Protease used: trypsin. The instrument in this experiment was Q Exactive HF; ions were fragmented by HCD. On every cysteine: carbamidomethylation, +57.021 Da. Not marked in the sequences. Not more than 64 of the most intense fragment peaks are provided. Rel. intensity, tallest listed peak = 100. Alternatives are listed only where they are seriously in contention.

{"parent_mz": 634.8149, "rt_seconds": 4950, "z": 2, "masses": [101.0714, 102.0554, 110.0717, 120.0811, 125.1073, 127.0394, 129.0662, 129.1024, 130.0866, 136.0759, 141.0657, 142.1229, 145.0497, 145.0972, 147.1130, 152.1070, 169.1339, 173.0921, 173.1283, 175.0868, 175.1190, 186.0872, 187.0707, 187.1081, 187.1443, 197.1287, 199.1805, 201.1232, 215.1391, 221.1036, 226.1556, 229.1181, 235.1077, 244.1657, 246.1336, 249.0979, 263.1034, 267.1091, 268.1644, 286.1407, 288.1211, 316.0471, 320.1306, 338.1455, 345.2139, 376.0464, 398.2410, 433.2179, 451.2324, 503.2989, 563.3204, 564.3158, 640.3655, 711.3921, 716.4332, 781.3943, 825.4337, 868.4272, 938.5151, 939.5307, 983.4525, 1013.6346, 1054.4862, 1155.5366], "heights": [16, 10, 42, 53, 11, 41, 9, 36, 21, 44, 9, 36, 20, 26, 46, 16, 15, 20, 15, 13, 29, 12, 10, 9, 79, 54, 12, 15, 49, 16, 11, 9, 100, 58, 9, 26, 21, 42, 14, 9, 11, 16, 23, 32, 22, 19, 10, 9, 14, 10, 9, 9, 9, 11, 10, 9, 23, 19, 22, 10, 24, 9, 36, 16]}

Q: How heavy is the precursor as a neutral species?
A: (m/z − 1.00728) × 2 = 1267.615 Da.

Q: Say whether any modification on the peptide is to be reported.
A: Nope.

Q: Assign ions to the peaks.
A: y1 (147.1130), y2 (244.1657), y3 (345.2139), y5 (563.3204), y7 (781.3943), y8 (868.4272), y9 (983.4525), y10 (1054.4862), y11 (1155.5366), b2 (215.1391), y1-H2O (129.1024), y1-NH3 (130.0866), y2-H2O (226.1556), y4-H2O (398.2410), b2-H2O (197.1287), b3-H2O (268.1644), a2 (187.1443), internal TAD (288.1211), imm(F) (120.0811)

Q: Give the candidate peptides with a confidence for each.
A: LTADSSMFATPK (high, 99%)